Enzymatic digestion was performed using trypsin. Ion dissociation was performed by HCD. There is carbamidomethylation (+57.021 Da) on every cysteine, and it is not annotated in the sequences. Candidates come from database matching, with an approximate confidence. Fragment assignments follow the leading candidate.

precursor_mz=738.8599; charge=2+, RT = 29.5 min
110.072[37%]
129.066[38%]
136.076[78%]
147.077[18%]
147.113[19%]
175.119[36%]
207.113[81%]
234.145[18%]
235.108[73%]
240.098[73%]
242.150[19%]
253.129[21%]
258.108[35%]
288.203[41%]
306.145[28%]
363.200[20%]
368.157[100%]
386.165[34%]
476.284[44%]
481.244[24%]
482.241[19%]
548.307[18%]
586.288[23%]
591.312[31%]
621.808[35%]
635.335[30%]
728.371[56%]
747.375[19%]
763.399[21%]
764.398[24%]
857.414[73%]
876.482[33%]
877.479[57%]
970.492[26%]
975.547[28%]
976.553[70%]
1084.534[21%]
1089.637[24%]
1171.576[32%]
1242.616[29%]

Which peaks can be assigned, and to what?
y1 +R (175.119); y3 +ST (363.200); y4 +I (476.284); y5 +D (591.312); y6 +H (728.371); y7 +E (857.414); y8 +I (970.492); y9 +N (1084.534); y10 +S (1171.576); y10^2+ (586.288); y11 +A (1242.616); y11^2+ (621.808); b2 +AY (235.108); b3 +A (306.145); a2 (207.113); imm(H) (110.072); imm(Y) (136.076)

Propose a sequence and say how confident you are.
{"AYASNIEHDISTR": 0.99}
Another precursor seems to contribute: EQQIVIQSSGGLSK, 2+, precursor 737.40. Ions: y1 (147.113); y2 (234.145); b2 (258.108); y6 (548.307); y7 (635.335); y8 (763.399); y9 (876.482); y10 (975.547)